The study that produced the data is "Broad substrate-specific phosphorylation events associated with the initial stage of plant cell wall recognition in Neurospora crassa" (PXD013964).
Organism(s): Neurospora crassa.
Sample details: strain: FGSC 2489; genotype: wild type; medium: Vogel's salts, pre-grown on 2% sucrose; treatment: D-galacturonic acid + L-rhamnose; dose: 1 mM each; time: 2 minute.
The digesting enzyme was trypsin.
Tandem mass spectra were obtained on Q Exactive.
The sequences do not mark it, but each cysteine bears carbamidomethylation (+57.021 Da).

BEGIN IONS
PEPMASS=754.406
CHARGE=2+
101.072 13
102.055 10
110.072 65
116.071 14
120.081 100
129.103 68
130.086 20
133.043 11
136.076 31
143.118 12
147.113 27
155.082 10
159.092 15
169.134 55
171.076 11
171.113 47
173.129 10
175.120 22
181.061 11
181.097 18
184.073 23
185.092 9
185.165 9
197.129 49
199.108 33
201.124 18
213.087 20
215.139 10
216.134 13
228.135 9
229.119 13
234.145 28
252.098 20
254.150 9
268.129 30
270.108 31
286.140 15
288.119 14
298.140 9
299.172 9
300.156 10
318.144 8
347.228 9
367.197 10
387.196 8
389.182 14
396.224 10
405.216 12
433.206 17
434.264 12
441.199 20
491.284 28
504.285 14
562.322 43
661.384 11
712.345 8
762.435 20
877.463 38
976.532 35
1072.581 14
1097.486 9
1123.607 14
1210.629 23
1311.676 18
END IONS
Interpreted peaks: 147.11 -> y1; 234.15 -> y2; 347.23 -> y3; 434.26 -> y4; 491.28 -> y5; 562.32 -> y6; 661.38 -> y7; 762.44 -> y8; 877.46 -> y9; 976.53 -> y10; 1123.61 -> y11; 1210.63 -> y12; 1311.68 -> y13; 197.13 -> b2; 129.10 -> y1-18; 130.09 -> y1-17; 216.13 -> y2-18; 367.20 -> b4-18; 169.13 -> a2; 143.12 -> internal VA-28; 171.11 -> internal VA; 173.13 -> internal TV-28; 181.10 -> internal PT-18; 199.11 -> internal PT; 201.12 -> internal TV; 228.14 -> internal VAG; 268.13 -> internal PTS-18; 286.14 -> internal PTS; 433.21 -> internal PTSF; 120.08 -> imm. F
Leading candidate: VPTSFVDTVAGSLSK, 0.99
Calculated monoisotopic mass: 1506.7930 Da | Backbone bonds with an ion: 13 of 14 | Source protein: Pre-rRNA-processing protein RIX1 (NCU00059, Q7RW40) | Organism: Neurospora crassa | Residues whose order the peaks leave open: V1-P2